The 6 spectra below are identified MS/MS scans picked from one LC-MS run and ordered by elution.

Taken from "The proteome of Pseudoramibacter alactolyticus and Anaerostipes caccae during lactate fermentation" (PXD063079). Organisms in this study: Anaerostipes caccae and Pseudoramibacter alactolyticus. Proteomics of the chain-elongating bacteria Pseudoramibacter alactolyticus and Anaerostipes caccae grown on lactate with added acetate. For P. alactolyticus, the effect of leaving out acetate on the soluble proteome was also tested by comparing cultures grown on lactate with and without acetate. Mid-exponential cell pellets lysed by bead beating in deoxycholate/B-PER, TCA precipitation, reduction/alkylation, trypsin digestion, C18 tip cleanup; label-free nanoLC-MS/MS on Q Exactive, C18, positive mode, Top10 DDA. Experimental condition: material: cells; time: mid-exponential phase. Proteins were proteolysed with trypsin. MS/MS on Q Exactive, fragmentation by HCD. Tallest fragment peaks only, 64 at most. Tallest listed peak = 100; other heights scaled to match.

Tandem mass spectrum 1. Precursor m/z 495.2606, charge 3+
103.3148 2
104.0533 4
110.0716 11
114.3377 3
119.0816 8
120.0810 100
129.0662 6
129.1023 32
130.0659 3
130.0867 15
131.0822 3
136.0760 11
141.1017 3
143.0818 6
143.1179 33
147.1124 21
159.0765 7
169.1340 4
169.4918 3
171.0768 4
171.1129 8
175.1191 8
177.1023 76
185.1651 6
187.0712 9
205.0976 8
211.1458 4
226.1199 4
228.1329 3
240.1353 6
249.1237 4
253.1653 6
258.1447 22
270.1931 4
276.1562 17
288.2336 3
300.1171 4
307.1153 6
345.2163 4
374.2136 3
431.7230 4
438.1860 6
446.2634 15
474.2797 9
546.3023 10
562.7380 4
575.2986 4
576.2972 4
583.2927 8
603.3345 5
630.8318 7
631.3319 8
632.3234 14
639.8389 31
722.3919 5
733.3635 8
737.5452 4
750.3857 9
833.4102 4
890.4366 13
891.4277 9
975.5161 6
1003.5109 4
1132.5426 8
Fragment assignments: y1 +K 147.1124, y2 +E 276.1562, y4 +GI 446.2634, y5 +E 575.2986, y6 +G 632.3234, y7 +T 733.3635, y10++ +RFE 583.2927, y11++ +I 639.8389, b2 +GF 205.0976, b4 +IR 474.2797, b6 +FE 750.3857, y1-H2O 129.1023, y1-NH3 130.0867, y2-H2O 258.1447, y2-NH3++ 130.0659, y11-H2O++ 630.8318, y11-NH3++ 631.3319, b5-H2O 603.3345, b8-H2O 890.4366, b8-NH3 891.4277, a2 177.1023, a6 722.3919, internal-TG-CO 131.0822, internal-GI-CO 143.1179, internal-TG 159.0765, internal-GI 171.1129, internal-GE 187.0712, internal-IR 270.1931, internal-IRFE 546.3023, imm F 120.0810, y5 M+1 576.2972
Suggested sequence: GFIRFETGEGIEK with an M+1 precursor
Reliability: firm, 99%
Alternatives: nothing close
Organism: Anaerostipes caccae
Residues whose order the peaks leave open: G1-F2, F5-E6, G10-I11

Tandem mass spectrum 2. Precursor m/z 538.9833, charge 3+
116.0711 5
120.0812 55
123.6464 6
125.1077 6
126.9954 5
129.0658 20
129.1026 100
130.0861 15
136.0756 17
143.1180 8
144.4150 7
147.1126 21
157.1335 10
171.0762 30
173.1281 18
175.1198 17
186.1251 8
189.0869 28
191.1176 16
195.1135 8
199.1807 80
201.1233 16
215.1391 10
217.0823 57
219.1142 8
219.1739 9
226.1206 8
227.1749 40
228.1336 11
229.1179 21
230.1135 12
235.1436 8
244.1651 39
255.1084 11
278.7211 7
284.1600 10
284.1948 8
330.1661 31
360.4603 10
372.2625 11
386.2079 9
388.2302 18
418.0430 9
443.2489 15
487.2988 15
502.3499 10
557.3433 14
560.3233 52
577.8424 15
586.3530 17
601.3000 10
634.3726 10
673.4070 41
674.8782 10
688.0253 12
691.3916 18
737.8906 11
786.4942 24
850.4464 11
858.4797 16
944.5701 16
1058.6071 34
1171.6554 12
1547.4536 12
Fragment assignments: y1 +K 147.1126, y2 +P 244.1651, y3 +K 372.2625, y5 +GM 560.3233, y6 +L 673.4070, y7 +L 786.4942, y9 +GT 944.5701, y10 +N 1058.6071, y11++ +I 586.3530, b2 +TD 217.0823, b3 +I 330.1661, b4 +L 443.2489, y1-H2O 129.1026, y1-NH3 130.0861, y11-NH3++ 577.8424, y12-NH3++ 634.3726, a2 189.0869, internal-LLG 284.1948
Suggested sequence: TDILINGTLLGMKPK with an M+1 precursor
Reliability: firm, 99%
Alternatives: nothing close
Organism: Anaerostipes caccae
Residues whose order the peaks leave open: T1-D2, G7-T8, G11-M12

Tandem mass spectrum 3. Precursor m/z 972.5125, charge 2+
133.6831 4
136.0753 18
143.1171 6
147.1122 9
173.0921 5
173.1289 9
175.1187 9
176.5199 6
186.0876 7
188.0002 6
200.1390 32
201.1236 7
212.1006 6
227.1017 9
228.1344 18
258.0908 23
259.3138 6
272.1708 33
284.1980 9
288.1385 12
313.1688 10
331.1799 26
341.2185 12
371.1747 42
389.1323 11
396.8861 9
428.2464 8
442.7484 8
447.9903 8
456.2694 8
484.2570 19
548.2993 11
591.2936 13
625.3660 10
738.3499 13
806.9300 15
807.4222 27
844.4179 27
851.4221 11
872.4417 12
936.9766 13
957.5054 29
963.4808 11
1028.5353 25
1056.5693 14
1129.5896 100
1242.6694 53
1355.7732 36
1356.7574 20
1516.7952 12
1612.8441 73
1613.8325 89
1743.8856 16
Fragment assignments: y1 +R 175.1187, y2 +P 272.1708, y7 844.4179, y8 +L 957.5054, y9 +A 1028.5353, y10 +T 1129.5896, y11 +I 1242.6694, y12 +L 1355.7732, y14 +PC[Carbamidomethyl] 1612.8441, y14++ 806.9300, y15 +M 1743.8856, y15++ 872.4417, b2 +AK 200.1390, b3 +M 331.1799, b3-H2O 313.1688, precursor-NH3++ 963.4808, internal-TA 173.0921, internal-LS-CO 173.1289, internal-LS 201.1236, internal-EP 227.1017, internal-LN 228.1344, internal-PC[Carbamidomethyl] 258.0908, internal-PC[Carbamidomethyl]L 371.1747, internal-MPC[Carbamidomethyl] 389.1323, internal-PC[Carbamidomethyl]LI 484.2570
Suggested sequence: AKMPC[Carbamidomethyl]LITALSELNEPR with an M+1 precursor
Reliability: firm, 99%
Alternatives: nothing close
Organism: Anaerostipes caccae
Residues whose order the peaks leave open: A1-K2, P4-C5, S11-E15

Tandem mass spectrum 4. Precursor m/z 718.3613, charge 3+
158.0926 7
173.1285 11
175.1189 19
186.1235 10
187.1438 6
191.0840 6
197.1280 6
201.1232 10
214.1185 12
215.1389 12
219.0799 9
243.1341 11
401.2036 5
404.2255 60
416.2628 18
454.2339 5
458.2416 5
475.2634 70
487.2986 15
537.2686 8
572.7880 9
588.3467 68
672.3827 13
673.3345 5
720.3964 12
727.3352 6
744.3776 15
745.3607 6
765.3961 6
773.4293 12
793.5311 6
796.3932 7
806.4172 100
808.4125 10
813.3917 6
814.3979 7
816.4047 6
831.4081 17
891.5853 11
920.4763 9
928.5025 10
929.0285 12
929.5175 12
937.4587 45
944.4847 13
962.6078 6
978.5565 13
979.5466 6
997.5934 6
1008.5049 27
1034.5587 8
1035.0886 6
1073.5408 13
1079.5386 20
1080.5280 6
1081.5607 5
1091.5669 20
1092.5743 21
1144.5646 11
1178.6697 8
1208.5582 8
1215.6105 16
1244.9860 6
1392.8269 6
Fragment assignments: y1 +R 175.1189, y4 +GTA 404.2255, y5 +A 475.2634, y6 +I 588.3467, y8 +SM 806.4172, y9 +M 937.4587, y10 +A 1008.5049, y11 +A 1079.5386, y12 +E 1208.5582, b6 673.3345, b7 +A 744.3776, b8 +S 831.4081, b9 +I 944.4847, b10 +E 1073.5408, b10++ 537.2686, b11 +A 1144.5646, b11++ 572.7880, b12 +A 1215.6105, y1-NH3 158.0926, y5-NH3 458.2416, b7-NH3 727.3352, b8-H2O 813.3917, internal-SI-CO 173.1285, internal-MS-CO 191.0840, internal-SI 201.1232, internal-IE-CO 215.1389, internal-MS 219.0799, internal-IE 243.1341, internal-ASIE 401.2036, b8-H2O M+1 814.3979
Suggested sequence: MKDLNAASIEAAMSMIAGTAR with an M+1 precursor
Reliability: firm, 99%
Alternatives: nothing close
Organism: Anaerostipes caccae
Residues whose order the peaks leave open: M1-A6, S14-M15, G18-A20

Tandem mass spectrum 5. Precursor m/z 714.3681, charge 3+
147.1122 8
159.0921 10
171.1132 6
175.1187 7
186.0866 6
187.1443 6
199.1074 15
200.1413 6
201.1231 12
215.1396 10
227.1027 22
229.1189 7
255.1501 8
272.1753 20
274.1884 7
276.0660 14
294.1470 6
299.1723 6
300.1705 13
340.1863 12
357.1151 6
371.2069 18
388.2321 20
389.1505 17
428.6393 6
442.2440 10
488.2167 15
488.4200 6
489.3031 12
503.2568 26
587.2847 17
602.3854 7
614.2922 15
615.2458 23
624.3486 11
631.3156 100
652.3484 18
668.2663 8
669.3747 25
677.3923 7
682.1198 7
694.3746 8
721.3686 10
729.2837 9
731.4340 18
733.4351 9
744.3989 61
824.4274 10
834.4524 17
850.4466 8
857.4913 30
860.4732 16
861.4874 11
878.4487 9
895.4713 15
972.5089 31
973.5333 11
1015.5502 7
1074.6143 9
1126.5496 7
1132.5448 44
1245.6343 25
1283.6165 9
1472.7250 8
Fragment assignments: y1 +R 175.1187, y2 +V 274.1884, y3 +N 388.2321, y4 +D 503.2568, y5 +Q 631.3156, y6 +I 744.3989, y7 +L 857.4913, y8 +D 972.5089, y9 +C[Carbamidomethyl] 1132.5448, y10 +L 1245.6343, b2 +WL 300.1705, b3 +A 371.2069, b6 +LAN 669.3747, b8 +PE 895.4713, b11 +LC[Carbamidomethyl]D 1283.6165, y5-NH3 614.2922, b6-NH3 652.3484, b8-NH3 878.4487, a2 272.1753, internal-AN 186.0866, internal-PE-CO 199.1074, internal-DL-CO 201.1231, internal-PE 227.1027, internal-DL 229.1189, internal-C[Carbamidomethyl]D 276.0660, internal-LAN 299.1723, internal-PEL 340.1863, internal-LC[Carbamidomethyl]D 389.1505, internal-PELC[Carbamidomethyl]D 615.2458, imm W 159.0921
Suggested sequence: WLALANPELC[Carbamidomethyl]DLIQDNVR with an M+1 precursor
Reliability: firm, 99%
Alternatives: nothing close
Organism: Anaerostipes caccae
Residues whose order the peaks leave open: W1-L2, L4-N6, P7-E8

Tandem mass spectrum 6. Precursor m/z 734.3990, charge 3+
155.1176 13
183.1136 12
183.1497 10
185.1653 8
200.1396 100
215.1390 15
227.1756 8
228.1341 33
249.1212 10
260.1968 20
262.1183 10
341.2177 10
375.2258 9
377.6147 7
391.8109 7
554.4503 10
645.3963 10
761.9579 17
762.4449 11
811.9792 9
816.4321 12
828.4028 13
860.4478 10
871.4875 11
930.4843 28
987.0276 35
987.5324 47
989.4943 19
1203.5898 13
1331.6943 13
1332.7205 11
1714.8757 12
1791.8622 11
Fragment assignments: y2 +LK 260.1968, y3 +D 375.2258, y7 860.4478, y8 +E 989.4943, y10 +TL 1203.5898, y11 +K 1331.6943, y16++ 930.4843, y17++ +L 987.0276, b2 +NI 228.1341, b3 +L 341.2177, a2 200.1396, internal-LT 215.1390, internal-IL 227.1756, y17++ M+1 987.5324
Suggested sequence: NILTQEGLKTLEDELQDLK with an M+1 precursor
Reliability: good, 90%
Alternatives: nothing close
Organism: Anaerostipes caccae
Residues whose order the peaks leave open: N1-I2, T4-L8, T10-L11, D13-Q16, L18-K19